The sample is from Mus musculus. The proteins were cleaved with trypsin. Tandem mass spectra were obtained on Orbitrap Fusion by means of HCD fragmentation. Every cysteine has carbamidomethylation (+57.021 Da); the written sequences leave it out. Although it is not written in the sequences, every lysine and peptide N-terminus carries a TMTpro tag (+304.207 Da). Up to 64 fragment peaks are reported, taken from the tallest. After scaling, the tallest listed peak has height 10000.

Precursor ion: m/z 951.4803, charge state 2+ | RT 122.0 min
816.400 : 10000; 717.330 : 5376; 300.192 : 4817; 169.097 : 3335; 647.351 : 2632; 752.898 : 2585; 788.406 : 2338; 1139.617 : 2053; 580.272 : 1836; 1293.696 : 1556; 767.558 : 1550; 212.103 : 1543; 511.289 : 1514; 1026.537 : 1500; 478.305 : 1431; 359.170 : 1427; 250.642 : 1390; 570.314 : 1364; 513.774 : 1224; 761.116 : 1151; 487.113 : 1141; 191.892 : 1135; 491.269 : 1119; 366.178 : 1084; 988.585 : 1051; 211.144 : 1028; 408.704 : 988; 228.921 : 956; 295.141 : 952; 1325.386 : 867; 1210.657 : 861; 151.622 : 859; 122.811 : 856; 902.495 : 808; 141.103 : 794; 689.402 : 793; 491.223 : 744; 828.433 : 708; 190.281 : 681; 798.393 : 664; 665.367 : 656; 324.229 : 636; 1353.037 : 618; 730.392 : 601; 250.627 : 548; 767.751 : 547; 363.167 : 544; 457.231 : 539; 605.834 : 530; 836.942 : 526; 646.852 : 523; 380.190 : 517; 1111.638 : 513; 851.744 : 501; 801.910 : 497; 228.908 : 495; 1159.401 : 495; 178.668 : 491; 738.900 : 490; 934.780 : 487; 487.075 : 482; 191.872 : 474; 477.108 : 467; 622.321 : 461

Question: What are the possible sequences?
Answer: CDHVPLLAT[Phospho]PNPAL (confident, 99%)

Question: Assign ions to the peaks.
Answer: internal PA-CO = 141.103, internal PA = 169.097, internal PL = 211.144, internal PN = 212.103, y3 = 300.192, internal PLL = 324.229, internal PNPA = 380.190, y5 = 511.289, b7^2+ = 570.314, b2 = 580.272, b8^2+ = 605.834, b9-H3PO4^2+ = 647.351, y7-H3PO4 = 665.367, b3 = 717.330, b11-H3PO4^2+ = 752.898, a4 = 788.406, b4-H2O = 798.393, b4 = 816.400, b13-H3PO4^2+ = 836.942, precursor-H3PO4^2+ = 902.495, y10-H3PO4 = 988.585, b6 = 1026.537, b7 = 1139.617, b8 = 1210.657, b9-H3PO4 = 1293.696

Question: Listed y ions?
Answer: y3 and y5.

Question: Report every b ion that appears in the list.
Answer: b2, b3, b4, b6, b7 and b8.

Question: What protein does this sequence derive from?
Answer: Solute carrier family 22 member 17 (Slc22a17, Q9D9E0), residues 388 to 401.